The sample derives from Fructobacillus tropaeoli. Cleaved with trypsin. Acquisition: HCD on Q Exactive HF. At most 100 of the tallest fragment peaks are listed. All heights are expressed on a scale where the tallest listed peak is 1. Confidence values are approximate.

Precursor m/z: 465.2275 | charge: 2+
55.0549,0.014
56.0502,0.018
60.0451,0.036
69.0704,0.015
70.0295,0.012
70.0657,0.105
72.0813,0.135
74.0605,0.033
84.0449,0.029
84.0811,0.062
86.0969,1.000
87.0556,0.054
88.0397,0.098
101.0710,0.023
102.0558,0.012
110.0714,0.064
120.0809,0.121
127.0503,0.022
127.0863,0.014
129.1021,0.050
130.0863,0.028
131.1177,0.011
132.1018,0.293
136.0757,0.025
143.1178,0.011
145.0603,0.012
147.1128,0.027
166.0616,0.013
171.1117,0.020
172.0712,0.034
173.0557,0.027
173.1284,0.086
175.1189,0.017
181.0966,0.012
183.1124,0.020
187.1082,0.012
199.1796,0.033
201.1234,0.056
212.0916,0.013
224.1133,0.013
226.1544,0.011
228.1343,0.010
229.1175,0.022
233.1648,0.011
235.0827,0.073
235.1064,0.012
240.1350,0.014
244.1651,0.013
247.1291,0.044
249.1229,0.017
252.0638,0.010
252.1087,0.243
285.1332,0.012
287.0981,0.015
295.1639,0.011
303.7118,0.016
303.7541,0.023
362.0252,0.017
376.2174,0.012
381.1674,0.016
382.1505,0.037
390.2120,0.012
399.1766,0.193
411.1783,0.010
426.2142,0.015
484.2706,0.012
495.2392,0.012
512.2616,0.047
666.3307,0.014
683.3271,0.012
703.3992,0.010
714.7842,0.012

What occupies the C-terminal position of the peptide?
Leucine or isoleucine, symbol L/I.

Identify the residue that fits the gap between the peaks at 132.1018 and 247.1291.
A gap of 115.0273 fits aspartate (D), residue mass 115.0269.

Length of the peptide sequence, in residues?
8 residues in total.

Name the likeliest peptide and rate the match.
- NHFLNGDL	0.99

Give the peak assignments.
imm(L/I) = 86.0969 | a1 = 87.0556 | imm(D) = 88.0397 | imm(H) = 110.0714 | imm(F) = 120.0809 | y1 = 132.1018 | internal-GD-CO = 145.0603 | internal-NG = 172.0712 | internal-GD = 173.0557 | a2 = 224.1133 | internal-LN = 228.1343 | y2-H2O = 229.1175 | b2-NH3 = 235.0827 | y2 = 247.1291 | b2 = 252.1087 | internal-HF = 285.1332 | internal-NGD = 287.0981 | b3-H2O = 381.1674 | b3-NH3 = 382.1505 | b3 = 399.1766 | b4-NH3 = 495.2392 | b4 = 512.2616 | b6 = 683.3271

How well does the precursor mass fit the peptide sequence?
Against the calculated m/z of 465.2274, the error is +0.2 ppm.

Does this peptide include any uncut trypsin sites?
No, none.

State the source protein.
4-oxalocrotonate tautomerase family (PptA) (R53137_KAKDMLNK_00064, A0ABN9YL22), residues 123 to 130 (shared; other genes: 1).

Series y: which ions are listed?
y1 and y2.